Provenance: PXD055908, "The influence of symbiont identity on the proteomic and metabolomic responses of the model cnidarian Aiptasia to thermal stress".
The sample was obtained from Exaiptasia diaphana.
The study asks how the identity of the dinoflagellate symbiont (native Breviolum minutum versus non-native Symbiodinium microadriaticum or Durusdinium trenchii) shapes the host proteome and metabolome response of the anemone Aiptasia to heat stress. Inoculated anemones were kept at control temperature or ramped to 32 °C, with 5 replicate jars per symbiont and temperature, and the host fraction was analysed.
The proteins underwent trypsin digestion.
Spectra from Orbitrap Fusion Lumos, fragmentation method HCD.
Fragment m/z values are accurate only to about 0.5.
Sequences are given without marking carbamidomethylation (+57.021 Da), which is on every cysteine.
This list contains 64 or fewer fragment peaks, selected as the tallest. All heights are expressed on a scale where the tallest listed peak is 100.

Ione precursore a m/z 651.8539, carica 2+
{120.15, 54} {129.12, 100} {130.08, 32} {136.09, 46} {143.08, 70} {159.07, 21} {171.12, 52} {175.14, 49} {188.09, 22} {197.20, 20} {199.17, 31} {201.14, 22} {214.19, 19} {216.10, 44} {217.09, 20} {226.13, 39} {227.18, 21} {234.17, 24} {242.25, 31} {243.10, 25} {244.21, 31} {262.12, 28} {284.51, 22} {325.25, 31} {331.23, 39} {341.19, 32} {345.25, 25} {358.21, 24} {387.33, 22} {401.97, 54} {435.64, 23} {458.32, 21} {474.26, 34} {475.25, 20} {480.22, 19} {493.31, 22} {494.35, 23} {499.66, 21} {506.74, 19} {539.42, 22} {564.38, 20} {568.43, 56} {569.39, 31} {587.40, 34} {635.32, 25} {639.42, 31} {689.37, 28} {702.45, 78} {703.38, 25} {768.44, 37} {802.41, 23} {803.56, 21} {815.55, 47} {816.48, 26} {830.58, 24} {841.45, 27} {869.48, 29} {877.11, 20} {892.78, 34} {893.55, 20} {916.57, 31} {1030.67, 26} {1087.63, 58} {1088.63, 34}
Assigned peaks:
175.14 y1
188.09 a2
216.10 b2
387.33 y3
474.26 y4
587.40 y5
702.45 y6
703.38 y6 isotope
815.55 y7
816.48 y7 isotope
916.57 y8
1030.67 y9
1087.63 y10
1088.63 y10 isotope
Call: NTGNTLDLSVLR
Match confidence: 99%
Error: -0.5 ppm
Backbone bonds with an ion: 9 of 11
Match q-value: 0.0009
Observed mass: 1301.693 Da